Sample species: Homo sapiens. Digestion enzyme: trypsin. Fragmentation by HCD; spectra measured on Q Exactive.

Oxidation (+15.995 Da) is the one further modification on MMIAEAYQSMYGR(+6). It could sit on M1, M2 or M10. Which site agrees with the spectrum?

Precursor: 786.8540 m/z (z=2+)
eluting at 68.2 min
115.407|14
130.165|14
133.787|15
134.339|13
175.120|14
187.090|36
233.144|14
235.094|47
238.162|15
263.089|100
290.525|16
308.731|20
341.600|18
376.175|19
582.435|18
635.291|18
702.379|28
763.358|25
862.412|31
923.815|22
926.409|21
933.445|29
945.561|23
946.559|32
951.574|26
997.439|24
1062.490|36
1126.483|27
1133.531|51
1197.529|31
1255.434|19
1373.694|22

The modification is located at M10, i.e. MMIAEAYQSM(ox)YGR(+6). The ions b2 at 263.089, y9 at 1126.483 and y10 at 1197.529 fit M10 and not M2. Ion(s) b2 at 263.089, y9 at 1126.483 and y10 at 1197.529: match for M10, no match for M1.

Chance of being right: 99%
Assigned peaks: 263.089 b2 | 1133.531 y10-CH4SO | 235.094 a2 | 1062.490 y9-CH4SO | 862.412 y7-CH4SO | 1197.529 y10 | 1126.483 y9 | 763.358 y6 | 997.439 y8 | 926.409 y7 | 376.175 b3 | 635.291 y5 | 238.162 y2